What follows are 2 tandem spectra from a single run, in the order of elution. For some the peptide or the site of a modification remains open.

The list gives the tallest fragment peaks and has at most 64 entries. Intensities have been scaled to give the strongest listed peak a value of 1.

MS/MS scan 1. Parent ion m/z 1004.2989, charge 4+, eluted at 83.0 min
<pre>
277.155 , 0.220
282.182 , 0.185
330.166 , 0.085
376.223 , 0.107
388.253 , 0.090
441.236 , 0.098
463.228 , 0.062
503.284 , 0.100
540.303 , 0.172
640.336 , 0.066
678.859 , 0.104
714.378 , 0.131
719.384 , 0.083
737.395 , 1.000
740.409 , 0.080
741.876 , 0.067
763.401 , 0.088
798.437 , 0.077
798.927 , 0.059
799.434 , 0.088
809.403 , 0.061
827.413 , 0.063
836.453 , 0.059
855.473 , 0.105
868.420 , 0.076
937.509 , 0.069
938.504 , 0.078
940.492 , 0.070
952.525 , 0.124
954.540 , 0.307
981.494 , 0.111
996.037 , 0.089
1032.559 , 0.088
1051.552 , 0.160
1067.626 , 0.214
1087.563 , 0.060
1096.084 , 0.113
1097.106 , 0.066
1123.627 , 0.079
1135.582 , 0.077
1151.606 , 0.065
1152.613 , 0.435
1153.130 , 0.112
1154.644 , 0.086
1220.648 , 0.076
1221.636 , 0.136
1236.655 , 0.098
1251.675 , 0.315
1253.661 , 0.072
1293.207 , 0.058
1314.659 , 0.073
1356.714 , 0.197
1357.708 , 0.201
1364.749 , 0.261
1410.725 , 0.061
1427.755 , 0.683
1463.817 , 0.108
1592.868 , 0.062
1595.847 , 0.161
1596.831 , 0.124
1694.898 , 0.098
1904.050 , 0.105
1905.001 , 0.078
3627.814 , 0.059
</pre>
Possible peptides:
- IYVIATHGVLSSDAPALLEASPITEVIVTNTVPHDLQK as its M+2 isotope (99%)
Ion assignments: 277.155 = b2, 282.182 = internal PAL, 330.166 = internal TEV, 376.223 = b3, 388.253 = y3, 441.236 = internal PITE, 463.228 = internal PHDL, 503.284 = y4, 540.303 = internal PITEV, 640.336 = y5, 678.859 = b13(2+), 714.378 = b14(2+), 719.384 = y6-H2O, 737.395 = y6, 836.453 = y7, 855.473 = b8, 937.509 = y8, 938.504 = y8 isotope, 952.525 = y17(2+), 954.540 = b9, 996.037 = y18(2+), 1051.552 = y9, 1067.626 = b10, 1087.563 = y20-NH3(2+), 1096.084 = y20(2+), 1135.582 = y10-NH3, 1151.606 = y33(3+), 1152.613 = y10, 1154.644 = b11, 1251.675 = y11, 1293.207 = y24(2+), 1356.714 = b13, 1357.708 = b13 isotope, 1364.749 = y12, 1427.755 = b14, 1463.817 = y13, 1592.868 = y14, 1595.847 = b16, 1904.050 = y17

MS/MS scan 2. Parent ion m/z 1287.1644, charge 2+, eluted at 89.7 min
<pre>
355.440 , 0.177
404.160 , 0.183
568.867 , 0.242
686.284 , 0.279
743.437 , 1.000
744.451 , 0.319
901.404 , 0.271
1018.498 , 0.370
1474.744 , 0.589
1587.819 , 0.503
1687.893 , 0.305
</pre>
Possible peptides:
- QSGMIDAALVLNQLTC[Carbamidomethyl]N[Deamidated]GVLEGIR (60%)
Ion assignments: 404.160 = b4, 686.284 = b7-NH3, 743.437 = y7, 1018.498 = y9, 1474.744 = y13, 1587.819 = y14

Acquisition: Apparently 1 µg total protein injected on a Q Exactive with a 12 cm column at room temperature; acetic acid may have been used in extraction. Enzyme used for proteolysis: trypsin. Note that fragmentation was by HCD.